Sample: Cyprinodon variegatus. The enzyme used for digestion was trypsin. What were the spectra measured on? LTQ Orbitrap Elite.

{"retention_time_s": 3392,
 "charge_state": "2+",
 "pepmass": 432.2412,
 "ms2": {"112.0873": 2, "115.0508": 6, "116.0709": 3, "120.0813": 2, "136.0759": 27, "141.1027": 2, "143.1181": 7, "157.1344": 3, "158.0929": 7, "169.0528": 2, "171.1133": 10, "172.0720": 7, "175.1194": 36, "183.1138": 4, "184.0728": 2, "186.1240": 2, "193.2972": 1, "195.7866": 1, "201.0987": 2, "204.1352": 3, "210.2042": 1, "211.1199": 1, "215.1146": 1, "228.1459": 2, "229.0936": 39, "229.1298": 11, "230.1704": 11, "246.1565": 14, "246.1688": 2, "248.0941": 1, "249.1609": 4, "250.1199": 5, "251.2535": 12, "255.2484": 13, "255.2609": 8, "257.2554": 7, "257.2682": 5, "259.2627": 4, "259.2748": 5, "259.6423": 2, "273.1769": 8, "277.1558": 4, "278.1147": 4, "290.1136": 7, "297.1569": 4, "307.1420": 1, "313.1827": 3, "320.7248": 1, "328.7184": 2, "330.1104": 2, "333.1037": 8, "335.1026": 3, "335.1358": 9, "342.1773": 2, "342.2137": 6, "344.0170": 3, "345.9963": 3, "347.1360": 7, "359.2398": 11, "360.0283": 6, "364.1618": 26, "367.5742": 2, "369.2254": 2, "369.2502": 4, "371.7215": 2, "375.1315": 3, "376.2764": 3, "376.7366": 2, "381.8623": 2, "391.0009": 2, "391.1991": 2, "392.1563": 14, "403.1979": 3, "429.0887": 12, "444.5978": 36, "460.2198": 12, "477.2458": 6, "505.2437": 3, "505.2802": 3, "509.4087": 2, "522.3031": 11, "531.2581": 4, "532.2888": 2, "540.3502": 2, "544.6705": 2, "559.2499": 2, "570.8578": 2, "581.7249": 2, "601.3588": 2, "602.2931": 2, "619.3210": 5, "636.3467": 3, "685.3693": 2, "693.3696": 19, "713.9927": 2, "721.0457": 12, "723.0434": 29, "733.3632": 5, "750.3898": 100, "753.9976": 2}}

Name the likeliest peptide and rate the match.
IGGNYLAR
Estimated probability: 99%

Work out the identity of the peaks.
175.1194 = y1+, 246.1565 = y2+, 359.2398 = y3+, 522.3031 = y4+, 636.3467 = y5+, 693.3696 = y6+, 750.3898 = y7+, 171.1133 = b2+, 342.1773 = b4+, 505.2437 = b5+, 158.0929 = y1-NH3+, 228.1459 = y2-H2O+, 229.1298 = y2-NH3+, 342.2137 = y3-NH3+, 505.2802 = y4-NH3+, 619.3210 = y5-NH3+, 733.3632 = y7-NH3+, 143.1181 = a2+, 477.2458 = a5+, 229.0936 = internal GGN, 335.1358 = internal GNY, 391.1991 = internal NYL, 392.1563 = internal GGNY, 112.0873 = immonium R-NH3, 136.0759 = immonium Y

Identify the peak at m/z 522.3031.
What appears at m/z 522.3031 is y4+, namely the last 4 residues (YLAR), charge 1+.

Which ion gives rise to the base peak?
m/z 750.3898 corresponds to y7+, i.e. the last 7 residues (GGNYLAR), charge 1+.

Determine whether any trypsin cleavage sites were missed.
None were missed.

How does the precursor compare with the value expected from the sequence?
The calculated value is m/z 432.2403, and the resulting error is +2.0 ppm.